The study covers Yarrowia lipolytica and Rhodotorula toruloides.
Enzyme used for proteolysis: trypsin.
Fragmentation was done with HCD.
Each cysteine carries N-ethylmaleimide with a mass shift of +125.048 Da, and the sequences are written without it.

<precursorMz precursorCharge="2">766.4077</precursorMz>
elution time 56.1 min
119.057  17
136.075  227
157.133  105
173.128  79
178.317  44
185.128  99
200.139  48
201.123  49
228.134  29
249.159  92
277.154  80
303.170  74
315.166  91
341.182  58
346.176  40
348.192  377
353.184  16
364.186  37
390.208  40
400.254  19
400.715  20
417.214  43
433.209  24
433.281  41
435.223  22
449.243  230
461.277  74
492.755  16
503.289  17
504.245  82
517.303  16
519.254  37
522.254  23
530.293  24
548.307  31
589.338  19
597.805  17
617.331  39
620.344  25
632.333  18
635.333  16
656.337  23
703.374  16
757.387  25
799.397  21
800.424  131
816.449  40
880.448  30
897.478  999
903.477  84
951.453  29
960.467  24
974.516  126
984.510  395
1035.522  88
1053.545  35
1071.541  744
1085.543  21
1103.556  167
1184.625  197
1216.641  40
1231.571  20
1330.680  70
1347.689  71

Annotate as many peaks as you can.
390.208 y3 +QSR, 519.254 y4 +E, 632.333 y5 +I, 703.374 y6 +A, 800.424 y7 +P, 400.715 y7++, 897.478 y8 +P, 449.243 y8++, 984.510 y9 +S, 492.755 y9++, 1071.541 y10 +S, 1184.625 y11 +L, 1347.689 y12 +Y, 185.128 b2 +AI, 348.192 b3 +Y, 461.277 b4 +L, 548.307 b5 +S, 635.333 b6 +S, 880.448 y8-NH3, 530.293 b5-H2O, 617.331 b6-H2O, 157.133 a2, 433.281 a4, 173.128 internal LS-CO, 201.123 internal LS, 249.159 internal IY-CO, 277.154 internal IY, 346.176 internal YLS-H2O, 353.184 internal SPPA, 364.186 internal YLS, 136.075 Y immonium

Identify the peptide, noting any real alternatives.
AIYLSSPPAIEQSR - secure

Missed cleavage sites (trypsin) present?
Missed sites: 0.